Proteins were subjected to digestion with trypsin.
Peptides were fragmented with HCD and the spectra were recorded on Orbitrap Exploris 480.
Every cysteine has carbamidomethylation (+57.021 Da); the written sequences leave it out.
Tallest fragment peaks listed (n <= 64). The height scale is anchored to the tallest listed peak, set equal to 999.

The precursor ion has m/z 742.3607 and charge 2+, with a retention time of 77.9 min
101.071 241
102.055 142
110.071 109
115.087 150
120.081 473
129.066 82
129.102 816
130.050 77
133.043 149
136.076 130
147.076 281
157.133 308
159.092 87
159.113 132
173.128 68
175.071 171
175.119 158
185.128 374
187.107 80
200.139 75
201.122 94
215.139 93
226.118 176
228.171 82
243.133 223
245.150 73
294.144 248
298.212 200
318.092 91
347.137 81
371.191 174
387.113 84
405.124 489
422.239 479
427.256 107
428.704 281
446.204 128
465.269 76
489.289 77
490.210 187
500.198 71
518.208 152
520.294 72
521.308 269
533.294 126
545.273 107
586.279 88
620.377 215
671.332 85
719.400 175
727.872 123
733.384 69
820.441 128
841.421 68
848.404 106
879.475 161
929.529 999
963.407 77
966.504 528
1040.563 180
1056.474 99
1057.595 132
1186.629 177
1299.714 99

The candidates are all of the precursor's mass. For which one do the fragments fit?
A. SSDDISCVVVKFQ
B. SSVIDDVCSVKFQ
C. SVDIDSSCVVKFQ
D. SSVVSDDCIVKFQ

A; SSDDISCVVVKFQ.

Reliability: 0.99
Peak identities: 101.071 -> immonium Q | 120.081 -> immonium F | 129.066 -> y1-H2O+ | 130.050 -> y1-NH3+ | 133.043 -> immonium C(cam) | 147.076 -> y1+ | 175.071 -> b2+ | 294.144 -> y2+ | 298.212 -> int. VVV | 318.092 -> int. SDD | 347.137 -> int. SCV | 387.113 -> b4-H2O+ | 405.124 -> b4+ | 422.239 -> y3+ | 446.204 -> int. SCVV | 490.210 -> a5+ | 500.198 -> b5-H2O+ | 518.208 -> b5+ | 521.308 -> y4+ | 620.377 -> y5+ | 879.475 -> y7+ | 963.407 -> b9+ | 966.504 -> y8+